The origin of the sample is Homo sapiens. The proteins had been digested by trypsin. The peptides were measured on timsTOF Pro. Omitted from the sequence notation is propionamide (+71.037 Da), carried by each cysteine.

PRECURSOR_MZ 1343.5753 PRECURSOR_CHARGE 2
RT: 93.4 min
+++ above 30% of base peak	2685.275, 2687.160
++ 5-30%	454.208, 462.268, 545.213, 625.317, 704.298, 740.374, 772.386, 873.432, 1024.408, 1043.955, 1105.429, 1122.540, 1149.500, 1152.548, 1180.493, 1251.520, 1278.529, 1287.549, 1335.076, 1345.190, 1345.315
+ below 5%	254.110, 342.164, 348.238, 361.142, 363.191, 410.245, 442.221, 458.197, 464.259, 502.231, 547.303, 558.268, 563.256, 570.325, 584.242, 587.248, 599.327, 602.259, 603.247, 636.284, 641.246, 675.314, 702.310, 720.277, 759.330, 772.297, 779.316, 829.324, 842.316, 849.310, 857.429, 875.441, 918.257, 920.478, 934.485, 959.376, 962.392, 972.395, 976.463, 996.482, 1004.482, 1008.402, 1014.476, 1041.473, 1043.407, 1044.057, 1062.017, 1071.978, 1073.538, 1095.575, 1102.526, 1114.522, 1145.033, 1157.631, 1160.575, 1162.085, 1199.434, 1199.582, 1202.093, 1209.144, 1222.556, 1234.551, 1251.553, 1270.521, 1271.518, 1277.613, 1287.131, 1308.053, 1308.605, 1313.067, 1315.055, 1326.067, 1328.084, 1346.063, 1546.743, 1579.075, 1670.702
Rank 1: [Acetyl]-AASGESGTSGGGGSTEEAFMTFYSEVK
Match probability: 90%
Next best: none found
Modifications: acetylation on the N-terminus
Monoisotopic mass: 2685.1388 Da
Precursor error: -1.0 ppm
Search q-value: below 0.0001
Order taken from the database: A1-A2, S3-E5, G7-S14, T15-F19, Y23-K27
Interpreted peaks:
625.317,y5+
772.386,y6+
873.432,y7+
1004.482,y8+
1251.520,y25++
458.197,b5+
545.213,b6+
1105.429,b14+
1278.529,y26-NH3++
254.110,b3-H2O+
584.242,b7-H2O+
772.297,b9-H2O+
829.324,b10-H2O+
1335.076,precursor-NH3++